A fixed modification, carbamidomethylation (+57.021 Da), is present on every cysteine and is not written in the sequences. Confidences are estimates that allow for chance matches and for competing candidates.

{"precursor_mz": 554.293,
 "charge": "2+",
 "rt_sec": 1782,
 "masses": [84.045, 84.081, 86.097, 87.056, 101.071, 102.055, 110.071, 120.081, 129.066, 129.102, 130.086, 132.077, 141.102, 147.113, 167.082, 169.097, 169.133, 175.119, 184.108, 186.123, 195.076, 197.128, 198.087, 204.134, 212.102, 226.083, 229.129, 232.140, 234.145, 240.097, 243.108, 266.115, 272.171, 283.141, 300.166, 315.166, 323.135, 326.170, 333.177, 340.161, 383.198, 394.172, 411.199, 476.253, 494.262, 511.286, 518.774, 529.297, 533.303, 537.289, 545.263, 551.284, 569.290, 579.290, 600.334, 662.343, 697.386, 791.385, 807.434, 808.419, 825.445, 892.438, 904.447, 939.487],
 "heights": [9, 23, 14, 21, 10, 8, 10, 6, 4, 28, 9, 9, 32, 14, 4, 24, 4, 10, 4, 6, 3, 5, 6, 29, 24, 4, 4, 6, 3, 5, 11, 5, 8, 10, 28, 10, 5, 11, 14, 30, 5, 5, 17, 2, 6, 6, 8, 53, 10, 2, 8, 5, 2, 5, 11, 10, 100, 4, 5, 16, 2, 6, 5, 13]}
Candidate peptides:
#1 APNQPAPVEGK (very high, 99%)
Modified residues: none | Formula: C48H78N14O16 | Calculated monoisotopic mass: 1106.5720 Da | Intensity explained: 77% | Backbone bonds with an ion: 9 of 10 | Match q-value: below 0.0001 | Observed mass: 1106.571 Da | Order not shown by the fragments: P7-V8
Fragment assignments: 147.113 -> y1+; 204.134 -> y2+; 333.177 -> y3+; 529.297 -> y5+; 600.334 -> y6+; 697.386 -> y7+; 825.445 -> y8+; 939.487 -> y9+; 518.774 -> y10++; 169.097 -> b2+; 283.141 -> b3+; 411.199 -> b4+; 579.290 -> b6+; 904.447 -> b9+; 129.102 -> y1-H2O+; 130.086 -> y1-NH3+; 186.123 -> y2-H2O+; 315.166 -> y3-H2O+; 511.286 -> y5-H2O+; 807.434 -> y8-H2O+; 808.419 -> y8-NH3+; 266.115 -> b3-NH3+; 394.172 -> b4-NH3+; 141.102 -> a2+; 169.133 -> internal PV-CO; 184.108 -> internal PN-CO; 197.128 -> internal PV; 212.102 -> internal PN; 243.108 -> internal NQ; 326.170 -> internal PVE; 340.161 -> internal PNQ; 494.262 -> internal PAPVE; 551.284 -> internal PAPVEG; 84.045 -> E-H2O immonium; 84.081 -> K-NH3 immonium; 87.056 -> N immonium; 101.071 -> Q immonium; 102.055 -> E immonium

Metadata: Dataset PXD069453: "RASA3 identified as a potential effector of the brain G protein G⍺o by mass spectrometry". The sample comes from Mus musculus. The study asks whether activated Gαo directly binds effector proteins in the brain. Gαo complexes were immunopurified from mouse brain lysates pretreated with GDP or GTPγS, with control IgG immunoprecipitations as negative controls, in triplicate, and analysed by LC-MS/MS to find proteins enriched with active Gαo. Sample details: material: whole brain lysate immunoprecipitate; treatment: control IgG IP; extract: gel plug in-gel tryptic digest. The peptides result from digestion with trypsin. Tandem mass spectra were obtained on Q Exactive Plus.